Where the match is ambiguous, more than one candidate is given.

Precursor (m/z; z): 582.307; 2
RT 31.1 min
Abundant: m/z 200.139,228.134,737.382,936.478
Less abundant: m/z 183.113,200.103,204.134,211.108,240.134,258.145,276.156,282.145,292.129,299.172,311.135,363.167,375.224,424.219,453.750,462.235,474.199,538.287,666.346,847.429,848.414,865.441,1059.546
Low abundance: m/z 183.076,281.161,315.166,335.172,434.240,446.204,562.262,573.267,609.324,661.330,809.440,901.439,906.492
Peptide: NLAQAGAYVEK
Est. probability: 0.99
Alternative assignments: n/a
PTMs: none
Explained intensity: 79%
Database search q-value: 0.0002
From protein: Uncharacterized protein (CT1482, Q8KCE0)
Protein's organism: Chlorobaculum tepidum
Neutral mass: 1162.599 Da
Explained peaks: {"276.156": "y_2", "375.224": "y_3", "538.287": "y_4", "609.324": "y_5", "666.346": "y_6", "737.382": "y_7", "865.441": "y_8", "936.478": "y_9", "228.134": "b_2", "299.172": "b_3", "258.145": "y_2-18", "847.429": "y_8-18", "848.414": "y_8-17", "424.219": "y_8-18^2", "211.108": "b_2-17", "281.161": "b_3-18", "282.145": "b_3-17", "200.139": "a_2", "200.103": "int(AQ)", "292.129": "int(GAY)", "363.167": "int(AGAY)"}

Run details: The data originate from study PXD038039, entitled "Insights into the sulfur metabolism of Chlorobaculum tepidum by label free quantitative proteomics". The sample was prepared from Chlorobaculum tepidum TLS. Digestion protease: trypsin. Ions fragmented via HCD.